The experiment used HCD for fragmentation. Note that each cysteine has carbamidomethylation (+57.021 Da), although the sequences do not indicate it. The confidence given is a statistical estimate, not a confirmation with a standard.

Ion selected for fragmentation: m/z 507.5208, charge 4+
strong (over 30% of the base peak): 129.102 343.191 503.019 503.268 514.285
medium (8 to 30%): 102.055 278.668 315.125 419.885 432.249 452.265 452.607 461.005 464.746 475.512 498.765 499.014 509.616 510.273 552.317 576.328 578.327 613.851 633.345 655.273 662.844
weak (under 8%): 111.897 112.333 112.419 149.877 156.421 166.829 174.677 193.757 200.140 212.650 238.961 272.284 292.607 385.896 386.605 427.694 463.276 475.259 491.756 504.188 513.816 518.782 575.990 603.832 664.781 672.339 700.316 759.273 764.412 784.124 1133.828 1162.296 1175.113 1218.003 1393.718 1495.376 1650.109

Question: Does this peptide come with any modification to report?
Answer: No modification to report.

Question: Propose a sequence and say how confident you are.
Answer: EGDAKGDKAKVKDEPQRR - 99%

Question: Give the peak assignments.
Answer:
* 102.06 = a1
* 200.14 = AK internal
* 278.67 = y4++
* 343.19 = y5++
* 385.90 = y9+++
* 432.25 = y15++++
* 452.27 = y11+++
* 461.01 = y16++++
* 464.75 = y7++
* 475.26 = y17++++
* 475.51 = y17++++ iso1
* 491.76 = b10-H2O++
* 503.02 = p-H2O++++
* 503.27 = p-NH3++++
* 509.62 = y13+++
* 514.29 = y8++
* 552.32 = y14+++
* 575.99 = y15+++
* 576.33 = y15+++ iso1
* 578.33 = y9++
* 613.85 = y10++
* 633.35 = y17+++
* 655.27 = b7-H2O
* 662.84 = b13-H2O++